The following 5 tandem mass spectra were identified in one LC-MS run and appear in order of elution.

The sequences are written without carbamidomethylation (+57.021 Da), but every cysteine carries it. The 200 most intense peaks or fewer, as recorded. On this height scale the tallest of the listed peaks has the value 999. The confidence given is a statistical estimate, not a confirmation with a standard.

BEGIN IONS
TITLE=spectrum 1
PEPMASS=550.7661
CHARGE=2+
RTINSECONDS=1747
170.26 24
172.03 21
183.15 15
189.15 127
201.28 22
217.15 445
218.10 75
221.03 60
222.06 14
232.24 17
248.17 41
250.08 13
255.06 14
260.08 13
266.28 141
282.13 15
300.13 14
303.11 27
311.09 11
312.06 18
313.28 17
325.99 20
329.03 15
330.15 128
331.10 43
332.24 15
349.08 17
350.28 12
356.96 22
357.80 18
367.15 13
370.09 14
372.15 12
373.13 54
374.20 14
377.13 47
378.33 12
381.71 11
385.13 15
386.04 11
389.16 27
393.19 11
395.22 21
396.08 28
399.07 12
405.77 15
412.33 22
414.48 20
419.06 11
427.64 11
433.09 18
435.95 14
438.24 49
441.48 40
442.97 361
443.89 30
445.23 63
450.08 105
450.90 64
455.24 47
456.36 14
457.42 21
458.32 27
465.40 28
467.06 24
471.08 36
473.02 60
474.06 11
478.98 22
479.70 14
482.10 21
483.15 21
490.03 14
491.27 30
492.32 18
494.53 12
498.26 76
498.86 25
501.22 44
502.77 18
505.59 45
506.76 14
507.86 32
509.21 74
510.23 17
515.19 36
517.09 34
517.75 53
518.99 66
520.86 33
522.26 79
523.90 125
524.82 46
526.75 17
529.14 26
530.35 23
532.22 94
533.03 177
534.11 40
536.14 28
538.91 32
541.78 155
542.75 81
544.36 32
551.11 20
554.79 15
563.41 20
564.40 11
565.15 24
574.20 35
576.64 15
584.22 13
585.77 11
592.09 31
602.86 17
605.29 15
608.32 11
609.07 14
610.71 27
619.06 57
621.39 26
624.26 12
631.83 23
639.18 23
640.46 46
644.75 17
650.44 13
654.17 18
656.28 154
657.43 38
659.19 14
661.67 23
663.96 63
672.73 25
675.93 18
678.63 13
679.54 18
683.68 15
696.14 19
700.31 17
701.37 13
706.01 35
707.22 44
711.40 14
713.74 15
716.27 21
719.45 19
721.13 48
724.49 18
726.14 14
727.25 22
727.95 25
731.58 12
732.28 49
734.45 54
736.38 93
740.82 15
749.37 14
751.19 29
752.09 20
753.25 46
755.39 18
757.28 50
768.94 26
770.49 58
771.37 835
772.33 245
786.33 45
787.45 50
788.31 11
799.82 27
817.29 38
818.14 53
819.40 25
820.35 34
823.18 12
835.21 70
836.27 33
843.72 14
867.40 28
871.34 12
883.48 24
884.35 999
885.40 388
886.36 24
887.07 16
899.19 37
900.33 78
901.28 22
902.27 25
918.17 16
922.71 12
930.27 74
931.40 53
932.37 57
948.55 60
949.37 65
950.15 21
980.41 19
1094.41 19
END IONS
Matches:
- SEIDM(+15.99)NEIK(+6.02): secure, 99%
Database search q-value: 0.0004
Neutral mass: 1099.518 Da
Order not fixed by the main ion series: S1-E2, I8-K9
Annotation: y2 at 266.28 | y3 at 395.22 | y4 at 509.21 | y5 at 656.28 | y6 at 771.37 | y7 at 884.35 | y7++ at 442.97 | b2 at 217.15 | b3 at 330.15 | b4 at 445.23 | b7 at 835.21 | y4-H2O at 491.27 | b5-H2O at 574.20 | b7-H2O at 817.29 | a2 at 189.15 | p-H2O++ at 541.78 | y4 isotope at 510.23 | y5 isotope at 657.43 | y6 isotope at 772.33 | b7 isotope at 836.27 | y7 isotope at 885.40

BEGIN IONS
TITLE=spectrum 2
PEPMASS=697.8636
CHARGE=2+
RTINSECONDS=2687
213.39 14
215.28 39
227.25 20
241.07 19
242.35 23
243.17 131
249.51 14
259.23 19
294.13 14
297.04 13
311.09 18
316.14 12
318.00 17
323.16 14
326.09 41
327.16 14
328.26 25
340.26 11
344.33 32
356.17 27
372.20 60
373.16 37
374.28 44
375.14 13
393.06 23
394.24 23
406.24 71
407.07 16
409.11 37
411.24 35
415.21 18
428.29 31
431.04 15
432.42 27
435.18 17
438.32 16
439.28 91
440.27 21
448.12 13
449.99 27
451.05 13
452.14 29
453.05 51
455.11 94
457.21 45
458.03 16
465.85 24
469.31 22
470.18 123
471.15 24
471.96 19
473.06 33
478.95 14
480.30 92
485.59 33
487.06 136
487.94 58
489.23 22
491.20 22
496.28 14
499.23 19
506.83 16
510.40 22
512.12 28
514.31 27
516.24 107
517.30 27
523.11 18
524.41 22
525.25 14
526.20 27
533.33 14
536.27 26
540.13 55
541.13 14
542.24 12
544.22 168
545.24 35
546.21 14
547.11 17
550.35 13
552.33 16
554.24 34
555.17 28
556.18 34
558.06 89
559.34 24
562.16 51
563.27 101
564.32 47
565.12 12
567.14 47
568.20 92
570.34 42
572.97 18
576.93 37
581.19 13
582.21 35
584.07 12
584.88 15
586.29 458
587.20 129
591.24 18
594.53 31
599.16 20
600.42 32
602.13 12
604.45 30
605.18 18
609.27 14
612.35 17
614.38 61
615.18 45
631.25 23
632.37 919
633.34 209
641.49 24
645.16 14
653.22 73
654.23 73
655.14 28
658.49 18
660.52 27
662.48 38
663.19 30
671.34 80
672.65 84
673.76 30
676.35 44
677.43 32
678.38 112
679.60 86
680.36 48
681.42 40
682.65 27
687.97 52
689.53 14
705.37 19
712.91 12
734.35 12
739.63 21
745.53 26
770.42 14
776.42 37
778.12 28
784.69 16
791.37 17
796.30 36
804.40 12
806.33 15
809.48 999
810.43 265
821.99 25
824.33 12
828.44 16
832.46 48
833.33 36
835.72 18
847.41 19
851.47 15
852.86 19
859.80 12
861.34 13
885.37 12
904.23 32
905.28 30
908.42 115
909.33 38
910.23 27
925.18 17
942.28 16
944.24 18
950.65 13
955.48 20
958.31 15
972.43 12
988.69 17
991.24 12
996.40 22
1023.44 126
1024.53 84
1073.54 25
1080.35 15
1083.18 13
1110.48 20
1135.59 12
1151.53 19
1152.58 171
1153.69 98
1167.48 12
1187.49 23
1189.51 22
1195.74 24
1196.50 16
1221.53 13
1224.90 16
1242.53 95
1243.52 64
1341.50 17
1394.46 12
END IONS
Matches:
- LEEDVLPEM(+15.99)GIK(+6.02): secure, 98%
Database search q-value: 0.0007
Neutral mass: 1393.713 Da
Order not fixed by the main ion series: L1-E2, L6-P7, M9-I11
Annotation: y4 at 470.18 | y7 at 809.48 | y8 at 908.42 | y8++ at 455.11 | y9 at 1023.44 | y10 at 1152.58 | b2 at 243.17 | b3 at 372.20 | b4 at 487.06 | b5 at 586.29 | b7 at 796.30 | b11 at 1242.53 | y5-NH3 at 582.21 | y6-H2O at 678.38 | y11-H2O++ at 632.37 | b5-H2O at 568.20 | a5 at 558.06 | a6 at 671.34 | y4 isotope at 471.15 | b4 isotope at 487.94 | b5 isotope at 587.20 | y7 isotope at 810.43 | y8 isotope at 909.33 | y9 isotope at 1024.53 | y10 isotope at 1153.69 | b11 isotope at 1243.52

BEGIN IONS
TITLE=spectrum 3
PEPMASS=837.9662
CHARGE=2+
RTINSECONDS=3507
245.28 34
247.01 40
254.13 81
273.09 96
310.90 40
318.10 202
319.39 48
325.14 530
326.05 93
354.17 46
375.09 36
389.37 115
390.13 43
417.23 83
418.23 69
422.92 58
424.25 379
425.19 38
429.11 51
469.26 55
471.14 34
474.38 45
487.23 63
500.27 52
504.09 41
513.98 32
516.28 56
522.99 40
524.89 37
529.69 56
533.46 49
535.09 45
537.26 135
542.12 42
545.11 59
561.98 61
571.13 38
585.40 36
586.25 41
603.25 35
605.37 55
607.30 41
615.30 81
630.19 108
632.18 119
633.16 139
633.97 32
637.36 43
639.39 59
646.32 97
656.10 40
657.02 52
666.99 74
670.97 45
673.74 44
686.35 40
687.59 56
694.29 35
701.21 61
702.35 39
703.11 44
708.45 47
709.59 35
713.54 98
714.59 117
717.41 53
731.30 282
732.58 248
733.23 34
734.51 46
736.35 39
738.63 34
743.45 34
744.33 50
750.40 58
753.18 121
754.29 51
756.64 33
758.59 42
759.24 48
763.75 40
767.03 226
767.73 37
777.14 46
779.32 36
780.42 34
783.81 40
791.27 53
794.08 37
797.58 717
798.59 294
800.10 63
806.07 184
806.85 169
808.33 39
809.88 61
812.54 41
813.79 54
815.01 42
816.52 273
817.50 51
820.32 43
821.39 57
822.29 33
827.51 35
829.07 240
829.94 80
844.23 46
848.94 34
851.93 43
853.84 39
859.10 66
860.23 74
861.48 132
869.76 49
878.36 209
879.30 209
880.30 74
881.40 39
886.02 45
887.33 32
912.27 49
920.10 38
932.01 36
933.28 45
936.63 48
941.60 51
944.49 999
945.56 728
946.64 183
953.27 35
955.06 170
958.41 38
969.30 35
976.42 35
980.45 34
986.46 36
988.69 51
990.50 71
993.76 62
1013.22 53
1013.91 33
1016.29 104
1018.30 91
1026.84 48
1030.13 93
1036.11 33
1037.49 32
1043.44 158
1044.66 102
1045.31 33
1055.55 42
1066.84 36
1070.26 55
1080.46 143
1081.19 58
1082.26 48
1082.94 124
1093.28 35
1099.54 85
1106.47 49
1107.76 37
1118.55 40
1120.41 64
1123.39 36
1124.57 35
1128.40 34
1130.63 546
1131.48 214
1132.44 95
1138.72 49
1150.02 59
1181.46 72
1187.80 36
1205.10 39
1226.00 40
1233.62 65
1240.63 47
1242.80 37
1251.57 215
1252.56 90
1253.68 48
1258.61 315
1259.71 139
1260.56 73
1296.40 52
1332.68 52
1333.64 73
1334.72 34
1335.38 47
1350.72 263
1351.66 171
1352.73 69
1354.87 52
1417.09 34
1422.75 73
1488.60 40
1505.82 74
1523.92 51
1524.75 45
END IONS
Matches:
- GIFVQSVM(+15.99)PYLVATK(+6.02): secure, 99%
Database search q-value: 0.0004
Neutral mass: 1673.918 Da
Order not fixed by the main ion series: G1-F3, P9-Y10, T14-K15
Annotation: y2 at 254.13 | y3 at 325.14 | y4 at 424.25 | y5 at 537.26 | y7 at 797.58 | y8 at 944.49 | y9 at 1043.44 | y10 at 1130.63 | y11 at 1258.61 | b3 at 318.10 | b4 at 417.23 | b6 at 632.18 | b7 at 731.30 | b8 at 878.36 | b11 at 1251.57 | b12 at 1350.72 | y11-H2O at 1240.63 | b6-NH3 at 615.30 | b9-NH3 at 958.41 | b12-H2O at 1332.68 | b12-NH3 at 1333.64 | p-H2O++ at 829.07 | y4 isotope at 425.19 | y7 isotope at 798.59 | y8 isotope at 945.56 | y10 isotope at 1131.48 | b11 isotope at 1252.56 | y11 isotope at 1259.71 | b12-NH3 isotope at 1334.72 | b12 isotope at 1351.66

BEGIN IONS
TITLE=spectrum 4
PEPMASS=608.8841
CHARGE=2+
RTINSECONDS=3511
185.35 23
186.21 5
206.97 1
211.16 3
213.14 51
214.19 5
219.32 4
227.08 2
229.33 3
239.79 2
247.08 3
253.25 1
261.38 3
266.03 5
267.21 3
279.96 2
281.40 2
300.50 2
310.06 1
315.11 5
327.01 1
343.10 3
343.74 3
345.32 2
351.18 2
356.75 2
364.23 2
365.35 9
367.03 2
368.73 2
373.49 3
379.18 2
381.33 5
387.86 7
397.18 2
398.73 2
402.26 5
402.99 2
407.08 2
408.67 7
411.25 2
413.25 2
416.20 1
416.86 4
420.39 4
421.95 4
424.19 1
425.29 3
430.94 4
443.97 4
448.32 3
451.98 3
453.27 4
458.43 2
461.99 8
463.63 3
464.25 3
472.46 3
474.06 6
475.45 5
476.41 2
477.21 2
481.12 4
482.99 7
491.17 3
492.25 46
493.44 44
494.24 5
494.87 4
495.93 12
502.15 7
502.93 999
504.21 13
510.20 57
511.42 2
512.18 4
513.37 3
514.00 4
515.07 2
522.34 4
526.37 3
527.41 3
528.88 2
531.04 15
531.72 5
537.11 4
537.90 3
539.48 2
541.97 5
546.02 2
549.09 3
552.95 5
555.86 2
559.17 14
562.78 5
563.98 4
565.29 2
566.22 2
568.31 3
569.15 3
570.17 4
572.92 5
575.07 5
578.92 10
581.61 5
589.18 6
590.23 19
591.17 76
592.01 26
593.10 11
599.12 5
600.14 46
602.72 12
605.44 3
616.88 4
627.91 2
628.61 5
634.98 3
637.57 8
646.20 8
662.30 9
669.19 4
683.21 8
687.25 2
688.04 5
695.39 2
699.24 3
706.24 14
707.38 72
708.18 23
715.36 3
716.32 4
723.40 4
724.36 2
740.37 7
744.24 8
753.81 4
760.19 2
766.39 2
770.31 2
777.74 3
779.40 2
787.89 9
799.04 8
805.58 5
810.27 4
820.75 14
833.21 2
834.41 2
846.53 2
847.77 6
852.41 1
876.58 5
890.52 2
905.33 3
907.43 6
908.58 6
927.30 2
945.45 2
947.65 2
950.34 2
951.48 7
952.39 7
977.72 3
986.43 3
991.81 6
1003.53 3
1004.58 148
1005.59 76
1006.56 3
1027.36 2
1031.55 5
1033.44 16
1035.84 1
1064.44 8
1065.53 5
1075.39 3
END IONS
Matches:
- VLPSIVNEVLK(+6.02): probable, 90%
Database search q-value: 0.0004
Neutral mass: 1215.754 Da
Order not fixed by the main ion series: V1-L2, P3-I5, V6-K11
Annotation: y6 at 707.38 | y9 at 1004.58 | y9++ at 502.93 | b2 at 213.14 | b5 at 510.20 | b5-H2O at 492.25 | y9 isotope at 1005.59

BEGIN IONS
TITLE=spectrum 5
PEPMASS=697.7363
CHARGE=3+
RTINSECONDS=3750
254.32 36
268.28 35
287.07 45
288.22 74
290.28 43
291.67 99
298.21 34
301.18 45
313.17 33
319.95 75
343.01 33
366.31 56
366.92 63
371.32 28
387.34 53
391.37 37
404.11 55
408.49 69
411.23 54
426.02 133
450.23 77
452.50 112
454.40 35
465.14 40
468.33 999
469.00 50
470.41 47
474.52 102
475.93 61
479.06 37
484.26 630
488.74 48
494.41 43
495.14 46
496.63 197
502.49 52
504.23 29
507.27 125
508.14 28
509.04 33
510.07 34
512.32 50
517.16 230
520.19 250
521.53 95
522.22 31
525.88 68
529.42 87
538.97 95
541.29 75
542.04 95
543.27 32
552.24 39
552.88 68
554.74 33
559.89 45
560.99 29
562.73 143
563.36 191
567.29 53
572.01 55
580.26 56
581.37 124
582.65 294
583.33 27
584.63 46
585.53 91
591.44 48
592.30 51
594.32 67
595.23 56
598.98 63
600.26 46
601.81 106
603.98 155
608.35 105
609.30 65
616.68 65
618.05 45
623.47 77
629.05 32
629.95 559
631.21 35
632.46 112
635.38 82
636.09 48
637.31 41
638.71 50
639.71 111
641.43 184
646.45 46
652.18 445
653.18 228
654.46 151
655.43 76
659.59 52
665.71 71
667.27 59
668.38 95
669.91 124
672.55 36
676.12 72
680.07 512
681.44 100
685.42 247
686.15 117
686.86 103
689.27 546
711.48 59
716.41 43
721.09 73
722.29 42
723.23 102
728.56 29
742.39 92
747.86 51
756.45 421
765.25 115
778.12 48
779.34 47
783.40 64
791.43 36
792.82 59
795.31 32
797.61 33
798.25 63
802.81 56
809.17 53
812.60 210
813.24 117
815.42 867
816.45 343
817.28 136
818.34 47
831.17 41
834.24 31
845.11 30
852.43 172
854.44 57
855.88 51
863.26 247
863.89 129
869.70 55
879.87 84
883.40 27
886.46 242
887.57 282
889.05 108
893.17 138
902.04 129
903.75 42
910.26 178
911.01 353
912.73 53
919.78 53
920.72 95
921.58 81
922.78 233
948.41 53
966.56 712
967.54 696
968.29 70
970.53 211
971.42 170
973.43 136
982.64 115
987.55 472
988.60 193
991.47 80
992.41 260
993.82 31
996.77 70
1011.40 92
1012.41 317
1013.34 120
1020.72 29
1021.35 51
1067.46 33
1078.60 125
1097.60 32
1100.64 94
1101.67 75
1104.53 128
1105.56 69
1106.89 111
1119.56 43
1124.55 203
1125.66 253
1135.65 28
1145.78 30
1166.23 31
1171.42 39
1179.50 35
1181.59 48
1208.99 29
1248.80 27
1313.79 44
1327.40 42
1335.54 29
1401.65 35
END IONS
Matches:
- ASAGLLGAHAAAITAYALTLTK(+6.02): secure, 99%
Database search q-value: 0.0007
Neutral mass: 2090.187 Da
Order not fixed by the main ion series: A1-G4, L5-A8, T19-K22
Annotation: y4 at 468.33 | y5 at 581.37 | y6 at 652.18 | y7 at 815.42 | y8 at 886.46 | y9 at 987.55 | y10 at 1100.64 | y13 at 1313.79 | y14+++ at 484.26 | b4 at 287.07 | b8 at 641.43 | b12 at 991.47 | b13 at 1104.53 | b18++ at 812.60 | y5-H2O at 563.36 | y6-NH3 at 635.38 | b12-H2O at 973.43 | b15-H2O++ at 629.95 | y9-NH3 or b21++ at 970.53 | y6 isotope at 653.18 | y7 isotope at 816.45 | y9 isotope at 988.60 | y10 isotope at 1101.67 | b13 isotope at 1105.56

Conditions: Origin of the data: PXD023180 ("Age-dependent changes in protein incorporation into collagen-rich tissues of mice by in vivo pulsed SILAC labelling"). Biological source: Mus musculus. Bone/cartilage: DTT/IAA, 4 M GuHCl, trypsin; plasma and cryomilled skin: urea/SDS extraction, methanol/chloroform precipitation, trypsin; C18 SPE. Nano-LC (50 cm EASY-Spray, 60 min gradient) on Orbitrap Fusion Lumos or Q Exactive HF. Conditions of this sample: treatment: pulsed SILAC heavy lysine diet. Digestion of the proteins employed trypsin. Fragmentation: CID. Fragment tolerance: 0.5 m/z.